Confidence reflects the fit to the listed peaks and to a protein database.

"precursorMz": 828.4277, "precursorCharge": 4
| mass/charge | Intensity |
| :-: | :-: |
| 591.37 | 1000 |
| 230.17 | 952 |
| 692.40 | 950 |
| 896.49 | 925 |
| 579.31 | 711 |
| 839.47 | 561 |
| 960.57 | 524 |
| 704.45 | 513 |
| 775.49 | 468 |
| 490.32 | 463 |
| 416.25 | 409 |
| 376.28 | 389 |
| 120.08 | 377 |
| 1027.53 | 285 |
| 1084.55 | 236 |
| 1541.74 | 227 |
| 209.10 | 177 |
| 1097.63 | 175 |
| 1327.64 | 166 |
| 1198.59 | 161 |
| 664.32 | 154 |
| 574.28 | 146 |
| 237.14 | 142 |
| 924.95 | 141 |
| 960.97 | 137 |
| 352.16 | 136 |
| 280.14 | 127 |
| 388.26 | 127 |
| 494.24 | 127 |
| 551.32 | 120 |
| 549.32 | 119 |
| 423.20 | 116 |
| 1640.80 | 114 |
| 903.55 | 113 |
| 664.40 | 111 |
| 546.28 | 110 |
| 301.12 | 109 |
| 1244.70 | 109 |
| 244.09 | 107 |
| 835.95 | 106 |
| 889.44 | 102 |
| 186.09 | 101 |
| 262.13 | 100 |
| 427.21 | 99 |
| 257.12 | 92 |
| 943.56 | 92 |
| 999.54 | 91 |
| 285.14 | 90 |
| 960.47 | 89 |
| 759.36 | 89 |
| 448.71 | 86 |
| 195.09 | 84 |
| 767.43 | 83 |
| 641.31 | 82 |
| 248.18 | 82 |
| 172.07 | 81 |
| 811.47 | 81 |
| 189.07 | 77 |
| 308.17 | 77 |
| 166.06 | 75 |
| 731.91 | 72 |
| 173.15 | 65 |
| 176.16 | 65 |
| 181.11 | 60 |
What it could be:
* (+229.16)-WYLFGMGNEVDVHAAFFHGQALTNK(+229.16) (prob. 0.99)
Chemical formula: C149[13C]8H226N36[15N]2O39S; Theoretical neutral mass: 3309.6799 Da; Precursor mass error: +0.5 ppm; Bonds covered: 23 of 24; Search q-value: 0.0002; Protein: Ceruloplasmin (CP, P00450); Protein positions: 283-307; Precursor neutral mass: 3309.682 Da
Marked peaks:
120.08 → imm F
172.07 → int. GN
181.11 → int. HA-CO
186.09 → int. GQ
189.07 → int. GM
195.09 → int. HG
209.10 → int. HA
230.17 → whole tag
237.14 → int. VH
244.09 → int. NE
257.12 → int. GQA
280.14 → int. HAA
285.14 → int. FH
301.12 → int. GNE
308.17 → int. VHA
352.16 → int. DVH
376.28 → y1
388.26 → a1
416.25 → b1
423.20 → int. DVHA
427.21 → int. HAAF
490.32 → y2
549.32 → y8²⁺
551.32 → a2
579.31 → b2
591.37 → y3
664.40 → a3
692.40 → b3
704.45 → y4
731.91 → y11²⁺
767.43 → y12²⁺
775.49 → y5
811.47 → a4
835.95 → y13²⁺
839.47 → b4
889.44 → b13²⁺
896.49 → b5
903.55 → y6
924.95 → b14²⁺
960.47 → b15²⁺
960.57 → y7
960.97 → b15²⁺ isotope
999.54 → a6
1027.53 → b6
1084.55 → b7
1097.63 → y8
1198.59 → b8
1244.70 → y9
1327.64 → b9
1541.74 → b11
1640.80 → b12

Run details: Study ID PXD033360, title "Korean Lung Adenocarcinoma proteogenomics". Organism of origin: Homo sapiens. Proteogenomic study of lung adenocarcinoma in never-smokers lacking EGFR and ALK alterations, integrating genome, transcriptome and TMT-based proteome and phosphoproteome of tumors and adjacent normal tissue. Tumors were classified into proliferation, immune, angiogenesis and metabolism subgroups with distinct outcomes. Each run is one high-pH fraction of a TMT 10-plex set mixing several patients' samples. Recorded for this sample: material: lung tissue; clinical group: never-smoker lung adenocarcinoma without EGFR or ALK alteration; extract: tryptic peptides, high-pH reversed-phase fraction, global proteome; fraction: 1. Proteins were cut into peptides with trypsin. Data were collected with HCD fragmentation on Q Exactive.